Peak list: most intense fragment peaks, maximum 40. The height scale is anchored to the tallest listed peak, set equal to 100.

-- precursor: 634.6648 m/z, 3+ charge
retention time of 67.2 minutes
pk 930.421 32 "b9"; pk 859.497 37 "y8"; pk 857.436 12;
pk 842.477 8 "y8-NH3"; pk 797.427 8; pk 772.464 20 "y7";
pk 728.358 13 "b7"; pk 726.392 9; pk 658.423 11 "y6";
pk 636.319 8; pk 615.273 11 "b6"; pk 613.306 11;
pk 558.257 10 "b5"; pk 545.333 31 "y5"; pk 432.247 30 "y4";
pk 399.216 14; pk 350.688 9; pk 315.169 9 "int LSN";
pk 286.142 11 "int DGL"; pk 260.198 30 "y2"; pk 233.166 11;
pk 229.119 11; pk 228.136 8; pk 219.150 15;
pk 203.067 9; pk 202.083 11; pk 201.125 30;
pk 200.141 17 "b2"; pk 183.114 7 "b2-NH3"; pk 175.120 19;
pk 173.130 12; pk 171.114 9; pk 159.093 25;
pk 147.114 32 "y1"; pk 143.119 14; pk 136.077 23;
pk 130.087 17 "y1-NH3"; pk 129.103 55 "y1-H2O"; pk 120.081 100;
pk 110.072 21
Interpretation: AKQDDGLSDLSNLLGDLK (almost certain, 99%)
PTMs: none
Intensity explained: 50%
Cleavages seen: 12 of 17
Observed mass: 1900.973 Da
Residues whose order the peaks leave open: A1-K2, Q3-D5, S8-D9, G15-D16

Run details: The protease used was trypsin. Fragmented using HCD.